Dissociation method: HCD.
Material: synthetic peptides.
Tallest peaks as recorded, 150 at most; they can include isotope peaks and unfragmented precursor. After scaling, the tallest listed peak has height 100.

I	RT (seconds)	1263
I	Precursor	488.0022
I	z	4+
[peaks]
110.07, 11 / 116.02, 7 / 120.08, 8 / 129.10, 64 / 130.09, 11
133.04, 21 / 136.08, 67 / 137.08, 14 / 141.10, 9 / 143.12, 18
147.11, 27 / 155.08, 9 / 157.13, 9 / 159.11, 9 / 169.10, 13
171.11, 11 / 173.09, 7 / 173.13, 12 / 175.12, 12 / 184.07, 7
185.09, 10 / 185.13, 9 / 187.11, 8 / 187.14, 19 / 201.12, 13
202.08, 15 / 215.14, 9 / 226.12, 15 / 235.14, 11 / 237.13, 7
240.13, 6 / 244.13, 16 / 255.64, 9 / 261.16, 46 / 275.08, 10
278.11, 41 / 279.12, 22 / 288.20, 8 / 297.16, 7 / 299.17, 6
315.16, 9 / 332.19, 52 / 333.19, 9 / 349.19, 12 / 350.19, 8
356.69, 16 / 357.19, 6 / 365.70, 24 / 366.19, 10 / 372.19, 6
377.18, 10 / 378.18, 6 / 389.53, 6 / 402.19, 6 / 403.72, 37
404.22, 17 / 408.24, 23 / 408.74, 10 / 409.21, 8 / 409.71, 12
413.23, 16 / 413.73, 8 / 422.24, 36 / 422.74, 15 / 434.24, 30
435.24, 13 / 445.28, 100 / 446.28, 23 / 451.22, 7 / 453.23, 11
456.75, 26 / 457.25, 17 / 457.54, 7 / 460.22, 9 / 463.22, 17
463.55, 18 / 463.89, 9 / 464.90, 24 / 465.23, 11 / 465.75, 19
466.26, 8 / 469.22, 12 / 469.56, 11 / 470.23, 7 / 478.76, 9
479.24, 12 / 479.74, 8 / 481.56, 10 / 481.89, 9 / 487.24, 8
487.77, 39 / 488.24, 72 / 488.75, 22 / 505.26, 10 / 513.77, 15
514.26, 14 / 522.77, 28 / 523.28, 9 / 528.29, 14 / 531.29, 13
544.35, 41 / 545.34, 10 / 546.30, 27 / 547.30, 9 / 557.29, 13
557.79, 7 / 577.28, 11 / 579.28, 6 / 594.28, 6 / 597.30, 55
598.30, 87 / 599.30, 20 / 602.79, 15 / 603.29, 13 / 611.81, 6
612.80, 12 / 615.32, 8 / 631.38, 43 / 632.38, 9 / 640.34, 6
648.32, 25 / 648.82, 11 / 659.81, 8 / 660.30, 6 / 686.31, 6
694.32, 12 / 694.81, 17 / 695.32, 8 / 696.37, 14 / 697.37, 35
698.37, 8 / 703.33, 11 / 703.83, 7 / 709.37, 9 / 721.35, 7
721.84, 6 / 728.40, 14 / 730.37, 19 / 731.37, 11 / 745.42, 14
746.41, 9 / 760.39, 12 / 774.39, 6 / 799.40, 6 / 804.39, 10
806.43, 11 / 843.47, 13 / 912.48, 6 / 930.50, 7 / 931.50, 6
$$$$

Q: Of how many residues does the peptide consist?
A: Residue count: 18.

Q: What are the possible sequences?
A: RKSSSPSLSNC(cam)NSVLANK
Confidence in the match: near certain

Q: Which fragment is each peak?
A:
mz,ion
129.10,y1-18
130.09,y1-17
133.04,imm C(cam)
147.11,y1
157.13,int. LA-28
159.11,int. SV-28
169.10,int. SV-18
173.13,int. SL-28
184.07,int. SN-18
185.09,int. SP
185.13,int. LA
187.11,int. SV
201.12,int. SL
202.08,int. SN
244.13,b7^3
261.16,y2
275.08,int. NC(cam)
299.17,int. LAN
315.16,y3-17
332.19,y3
356.69,b7-18^2
365.70,b7^2
402.19,b11^3
413.23,b8-18^2
413.73,b8-18^2 13C
422.24,b8^2
422.74,b8^2 13C
445.28,y4
446.28,y4 13C
453.23,y8^2
456.75,b9-18^2
457.25,b9-18^2 13C
465.75,b9^2
466.26,b9^2 13C
469.22,b13^3
469.56,b13^3 13C
513.77,b10-18^2
514.26,b10-17^2
522.77,b10^2
523.28,b10^2 13C
528.29,b5-18
544.35,y5
546.30,b5
547.30,b5 13C
594.28,b11-17^2
598.30,y17^3
602.79,b11^2
603.29,b11^2 13C
631.38,y6
632.38,y6 13C
659.81,b12^2
694.32,b13-18^2
694.81,b13-17^2
703.33,b13^2
703.83,b13^2 13C
728.40,y7-17
730.37,b7
731.37,b7 13C
745.42,y7
746.41,y7 13C
843.47,b8
912.48,b9-18
930.50,b9

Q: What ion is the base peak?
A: That's y4 at m/z 445.28, in other words the last 4 residues (LANK), charge 1+.

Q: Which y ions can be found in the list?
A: y1, y2, y3, y4, y5, y6, y7, y8 and y17.